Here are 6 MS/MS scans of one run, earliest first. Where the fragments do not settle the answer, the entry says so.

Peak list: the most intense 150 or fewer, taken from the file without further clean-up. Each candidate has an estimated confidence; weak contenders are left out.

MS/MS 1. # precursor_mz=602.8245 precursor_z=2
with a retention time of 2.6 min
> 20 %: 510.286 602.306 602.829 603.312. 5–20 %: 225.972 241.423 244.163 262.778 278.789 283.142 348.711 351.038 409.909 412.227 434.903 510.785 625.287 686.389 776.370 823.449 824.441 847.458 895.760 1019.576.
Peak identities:
602.83 precursor^2+
510.29 y8^2+
412.23 y6^2+
1019.58 y8
510.79 y8^2+ M+1
823.45 y6
776.37 b7
686.39 y5
283.14 b3
244.16 y2
Top candidate: ANPVHEQK[+57.0215]PK
Confidence: 65%
Other possibilities: ANPVHE[+57.0215]QKPK, probability 5%
The peaks do not settle the modification site.

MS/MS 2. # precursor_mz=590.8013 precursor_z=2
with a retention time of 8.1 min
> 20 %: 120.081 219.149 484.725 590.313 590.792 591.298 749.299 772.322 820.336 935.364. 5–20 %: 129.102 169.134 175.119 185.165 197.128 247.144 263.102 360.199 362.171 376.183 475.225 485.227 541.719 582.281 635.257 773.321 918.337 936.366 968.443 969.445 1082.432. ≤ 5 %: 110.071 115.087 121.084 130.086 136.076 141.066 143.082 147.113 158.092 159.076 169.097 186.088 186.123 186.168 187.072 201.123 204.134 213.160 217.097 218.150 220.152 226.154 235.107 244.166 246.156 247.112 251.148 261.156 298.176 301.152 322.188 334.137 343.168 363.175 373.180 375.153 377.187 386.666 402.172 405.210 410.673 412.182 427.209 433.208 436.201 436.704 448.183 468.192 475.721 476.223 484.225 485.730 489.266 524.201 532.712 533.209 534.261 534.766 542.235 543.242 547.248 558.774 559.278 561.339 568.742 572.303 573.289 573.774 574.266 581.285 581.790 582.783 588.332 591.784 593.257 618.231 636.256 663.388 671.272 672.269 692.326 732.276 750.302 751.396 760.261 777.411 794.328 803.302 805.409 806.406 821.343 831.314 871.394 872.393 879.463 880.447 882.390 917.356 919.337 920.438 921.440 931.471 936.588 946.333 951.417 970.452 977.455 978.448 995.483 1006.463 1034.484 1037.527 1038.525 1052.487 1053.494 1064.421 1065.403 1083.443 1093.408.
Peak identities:
591.30 precursor^2+ M+1
590.79 precursor^2+
129.10 y1-H2O
376.18 y4
582.28 precursor-NH3^2+
1052.49 y10
261.16 y3
147.11 y1
582.78 precursor-NH3^2+ M+1
581.79 precursor-H2O^2+
489.27 y5
204.13 y2
920.44 b8
805.41 b7
1053.49 y10 M+1
130.09 y1-NH3
692.33 b6
751.40 y7
136.08 immonium Y
588.33 y6
169.10 b2-NH3
880.45 y8
921.44 b8 M+1
777.41 a7
301.15 b3
377.19 y4 M+1
186.12 b2
806.41 b7 M+1
1034.48 b10
978.45 y9-NH3
593.26 b5
412.18 b4-H2O
977.46 b9
Top candidate: KGDEYVIN[+0.9840]GGK
Confidence: 90%
Molecular formula: C51H81N13O19; Precursor error: +9.2 ppm; Cleavages seen: 10 of 10; Stretches of unproven order: none
Another precursor seems to contribute: LVPVTEDHDR, charge 2, m/z 590.80; its peaks: y1 175.12, b2 213.16, y4 542.24, y5 671.27, y6 772.32, y7 871.39, y8 968.44

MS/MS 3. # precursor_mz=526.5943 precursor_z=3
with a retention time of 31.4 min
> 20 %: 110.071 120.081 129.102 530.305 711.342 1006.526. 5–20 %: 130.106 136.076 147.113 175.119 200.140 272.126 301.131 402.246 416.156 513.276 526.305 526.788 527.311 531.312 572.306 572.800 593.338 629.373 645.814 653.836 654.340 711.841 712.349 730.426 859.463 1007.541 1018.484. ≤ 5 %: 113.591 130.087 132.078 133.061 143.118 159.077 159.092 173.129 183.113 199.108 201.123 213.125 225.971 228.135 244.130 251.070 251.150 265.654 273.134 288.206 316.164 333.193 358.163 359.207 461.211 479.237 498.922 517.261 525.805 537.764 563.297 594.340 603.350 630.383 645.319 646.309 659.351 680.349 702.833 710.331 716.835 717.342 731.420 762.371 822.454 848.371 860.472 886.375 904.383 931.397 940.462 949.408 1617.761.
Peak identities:
129.10 a1
530.31 y4
1006.53 y8
110.07 immonium H
120.08 immonium F
711.34 y11^2+
859.46 y7
572.31 y9^2+
730.43 y6
711.84 y11^2+ M+1
175.12 y1
416.16 int DYH
402.25 y3
136.08 immonium Y
301.13 int YH
130.11 a1 M+1
629.37 y5
200.14 int VQ-CO
653.84 y10^2+
513.28 y4-NH3
712.35 y11^2+ M+2
272.13 b2
654.34 y10^2+ M+1
531.31 y4 M+1
931.40 b7-H2O
860.47 y7 M+1
228.14 int VQ
645.32 y10-NH3^2+
183.11 int TV-H2O
201.12 int TV
702.83 y11-NH3^2+
288.21 y2
949.41 b7
848.37 b6
173.13 int TV-CO
563.30 y9-H2O^2+
273.13 int YH-CO
244.13 a2
265.65 y4^2+
Top candidate: [+57.0215]-VDYHFETVQNLR
Confidence: 85%
Molecular formula: C70H104N20O22; Precursor error: -1.5 ppm; Cleavages seen: 11 of 11; Stretches of unproven order: none

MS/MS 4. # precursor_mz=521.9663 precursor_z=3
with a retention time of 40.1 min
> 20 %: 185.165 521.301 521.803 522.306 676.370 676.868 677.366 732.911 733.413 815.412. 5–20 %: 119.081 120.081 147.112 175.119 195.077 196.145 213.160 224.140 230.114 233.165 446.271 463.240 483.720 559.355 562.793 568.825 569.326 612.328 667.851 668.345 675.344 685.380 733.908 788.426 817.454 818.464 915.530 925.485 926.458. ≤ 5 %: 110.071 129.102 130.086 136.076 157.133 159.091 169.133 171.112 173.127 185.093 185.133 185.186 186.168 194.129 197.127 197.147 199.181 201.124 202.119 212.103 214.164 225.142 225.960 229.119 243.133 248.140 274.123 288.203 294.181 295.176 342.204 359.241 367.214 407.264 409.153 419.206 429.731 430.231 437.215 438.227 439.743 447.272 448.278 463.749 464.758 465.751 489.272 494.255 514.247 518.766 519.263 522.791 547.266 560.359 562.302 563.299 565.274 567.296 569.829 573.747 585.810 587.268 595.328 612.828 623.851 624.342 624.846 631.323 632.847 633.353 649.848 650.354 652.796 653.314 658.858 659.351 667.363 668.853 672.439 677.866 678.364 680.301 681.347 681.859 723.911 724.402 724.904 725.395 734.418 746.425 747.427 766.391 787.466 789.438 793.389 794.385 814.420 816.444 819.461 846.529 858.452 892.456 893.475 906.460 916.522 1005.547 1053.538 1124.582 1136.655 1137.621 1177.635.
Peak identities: -
Top candidate: unassigned

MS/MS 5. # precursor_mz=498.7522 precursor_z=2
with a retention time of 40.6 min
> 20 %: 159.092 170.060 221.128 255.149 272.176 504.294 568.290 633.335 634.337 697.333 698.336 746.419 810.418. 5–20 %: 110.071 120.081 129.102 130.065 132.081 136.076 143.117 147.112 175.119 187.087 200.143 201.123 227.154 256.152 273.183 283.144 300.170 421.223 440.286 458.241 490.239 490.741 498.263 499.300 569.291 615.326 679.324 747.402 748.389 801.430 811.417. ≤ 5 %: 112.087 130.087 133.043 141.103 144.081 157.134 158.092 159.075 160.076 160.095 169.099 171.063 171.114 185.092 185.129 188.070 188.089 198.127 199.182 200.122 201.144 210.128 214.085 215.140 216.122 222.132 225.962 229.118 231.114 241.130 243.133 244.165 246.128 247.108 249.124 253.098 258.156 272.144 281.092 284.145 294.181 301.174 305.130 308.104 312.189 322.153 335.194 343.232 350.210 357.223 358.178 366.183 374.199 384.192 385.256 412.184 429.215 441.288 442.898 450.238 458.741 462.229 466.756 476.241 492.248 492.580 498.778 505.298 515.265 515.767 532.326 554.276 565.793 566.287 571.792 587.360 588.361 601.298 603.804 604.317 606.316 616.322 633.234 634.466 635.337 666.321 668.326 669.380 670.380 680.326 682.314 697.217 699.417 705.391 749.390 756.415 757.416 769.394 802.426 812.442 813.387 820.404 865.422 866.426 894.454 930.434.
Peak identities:
272.18 a2
633.34 y5-CH4SO
697.33 y5
159.09 immonium W
746.42 y6-CH4SO
810.42 y6
698.34 y5 M+1
634.34 y5-CH4SO M+1
568.29 y4
504.29 y4-CH4SO
811.42 y6 M+1
120.08 immonium F
300.17 b2
679.32 y5-H2O
175.12 y1
490.24 precursor-NH3^2+
421.22 y3
569.29 y4 M+1
490.74 precursor-NH3^2+ M+1
322.15 y2
680.33 y5-H2O M+1
505.30 y4-CH4SO M+1
160.10 immonium W M+1
357.22 y3-CH4SO
429.22 b3
301.17 b2 M+1
635.34 y5-CH4SO M+2
305.13 y2-NH3
258.16 y2-CH4SO
158.09 y1-NH3
466.76 precursor-CH4SO^2+
112.09 immonium R-NH3
Top candidate: WIEFVM[+15.9949]R
Confidence: 99%
Molecular formula: C47H69N11O11S; Precursor error: -0.0 ppm; Cleavages seen: 6 of 6; Stretches of unproven order: none

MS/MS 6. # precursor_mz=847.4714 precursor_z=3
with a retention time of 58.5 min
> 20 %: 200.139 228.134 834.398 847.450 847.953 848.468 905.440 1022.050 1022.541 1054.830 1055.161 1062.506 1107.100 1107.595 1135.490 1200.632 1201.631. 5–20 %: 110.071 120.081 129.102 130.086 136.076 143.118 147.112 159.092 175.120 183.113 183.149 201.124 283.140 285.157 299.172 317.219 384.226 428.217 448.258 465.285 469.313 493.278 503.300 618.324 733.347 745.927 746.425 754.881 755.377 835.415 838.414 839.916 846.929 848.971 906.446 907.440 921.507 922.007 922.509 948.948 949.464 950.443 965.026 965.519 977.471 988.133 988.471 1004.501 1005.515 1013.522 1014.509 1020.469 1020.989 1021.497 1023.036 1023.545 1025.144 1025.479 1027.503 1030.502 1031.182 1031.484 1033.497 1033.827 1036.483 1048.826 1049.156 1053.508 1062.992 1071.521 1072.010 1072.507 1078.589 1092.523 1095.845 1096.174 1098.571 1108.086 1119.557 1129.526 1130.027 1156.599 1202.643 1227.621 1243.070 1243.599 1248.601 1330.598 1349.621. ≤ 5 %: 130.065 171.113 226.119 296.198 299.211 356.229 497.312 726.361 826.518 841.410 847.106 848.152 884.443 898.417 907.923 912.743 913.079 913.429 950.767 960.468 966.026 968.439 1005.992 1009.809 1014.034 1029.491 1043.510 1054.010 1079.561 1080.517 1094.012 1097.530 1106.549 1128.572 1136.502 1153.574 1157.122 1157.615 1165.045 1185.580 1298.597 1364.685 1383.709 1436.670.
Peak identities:
200.14 a3
228.13 b3
1107.60 y21^2+ M+1
1107.10 y21^2+
1022.05 y19^2+
147.11 y1
965.03 y18^2+
129.10 y1-H2O
922.01 y17^2+ M+1
745.93 y14^2+
110.07 immonium H
120.08 immonium F
921.51 y17^2+
1013.52 y19-NH3^2+
1078.59 y20^2+
384.23 b5
130.09 y1-NH3
922.51 y17^2+ M+2
1098.57 y21-NH3^2+
746.43 y14^2+ M+1
285.16 int GIN
469.31 a6
356.23 a5
826.52 y7
497.31 b6
Top candidate: GGIVGINSFGFGGSNVHIILRPAEK as its M+1 isotope
Confidence: 90%
Molecular formula: C115H183N33O32; Cleavages seen: 9 of 24; Stretches of unproven order: G1-I3, F9-F11, G12-I18, I19-E24

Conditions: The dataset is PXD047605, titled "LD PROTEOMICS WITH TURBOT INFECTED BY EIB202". In terms of species, the sample is from Scophthalmus maximus. Conditions of this sample: material: liver lipid droplets; time: 48 hours post-injection; treatment: PBS injection (control). The protease used was trypsin. Data were collected with HCD fragmentation on Q Exactive HF.